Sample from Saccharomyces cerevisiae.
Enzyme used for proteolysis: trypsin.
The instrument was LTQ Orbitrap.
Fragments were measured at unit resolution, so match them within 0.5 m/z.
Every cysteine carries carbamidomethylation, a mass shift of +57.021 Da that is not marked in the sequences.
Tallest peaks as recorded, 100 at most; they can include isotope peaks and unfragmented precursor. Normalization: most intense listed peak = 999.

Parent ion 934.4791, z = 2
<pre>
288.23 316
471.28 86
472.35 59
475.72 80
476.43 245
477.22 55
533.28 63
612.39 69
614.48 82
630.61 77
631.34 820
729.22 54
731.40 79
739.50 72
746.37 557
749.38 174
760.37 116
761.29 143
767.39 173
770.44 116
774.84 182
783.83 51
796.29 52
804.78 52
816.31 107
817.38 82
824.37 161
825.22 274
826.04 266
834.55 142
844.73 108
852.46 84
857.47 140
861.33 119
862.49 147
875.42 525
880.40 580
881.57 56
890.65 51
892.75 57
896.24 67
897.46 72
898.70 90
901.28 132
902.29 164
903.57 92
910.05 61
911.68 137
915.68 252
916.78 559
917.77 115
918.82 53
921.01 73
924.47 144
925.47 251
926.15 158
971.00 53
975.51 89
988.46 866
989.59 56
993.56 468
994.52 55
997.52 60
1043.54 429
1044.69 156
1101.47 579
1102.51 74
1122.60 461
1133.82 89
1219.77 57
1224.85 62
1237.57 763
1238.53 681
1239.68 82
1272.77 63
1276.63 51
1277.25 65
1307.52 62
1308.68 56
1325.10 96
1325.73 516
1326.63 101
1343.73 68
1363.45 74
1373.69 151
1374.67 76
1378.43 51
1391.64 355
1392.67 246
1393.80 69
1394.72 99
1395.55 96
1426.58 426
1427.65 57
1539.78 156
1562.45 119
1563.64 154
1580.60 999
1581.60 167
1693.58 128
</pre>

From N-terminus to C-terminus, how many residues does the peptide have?
16 residues long.

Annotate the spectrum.
288.23 [y2]; 612.39 [b6-H2O]; 631.34 [y5]; 729.22 [y6-NH3]; 739.50 [a7]; 746.37 [y6]; 749.38 [b7-H2O]; 767.39 [b7]; 770.44 [y13++]; 834.55 [y14++]; 852.46 [a8]; 862.49 [b8-H2O]; 875.42 [y7]; 880.40 [b8]; 881.57 [b8 isotope]; 925.47 [precursor-H2O++]; 975.51 [b9-H2O]; 988.46 [y8]; 989.59 [y8 isotope]; 993.56 [b9]; 994.52 [b9 isotope]; 1101.47 [y9]; 1102.51 [y9 isotope]; 1122.60 [b10]; 1219.77 [b11-H2O]; 1237.57 [b11]; 1307.52 [y11-H2O]; 1325.73 [y11]; 1326.63 [y11 isotope]; 1426.58 [y12]; 1427.65 [y12 isotope]; 1539.78 [y13]; 1563.64 [b14-NH3]; 1580.60 [b14]; 1581.60 [b14 isotope]; 1693.58 [b15]

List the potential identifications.
SIQLTSHLLEDNNDLR [firm]

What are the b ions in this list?
b7, b8, b9, b10, b11, b14 and b15.

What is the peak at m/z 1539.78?
m/z 1539.78: y13, the last 13 residues (LTSHLLEDNNDLR), charge 1+.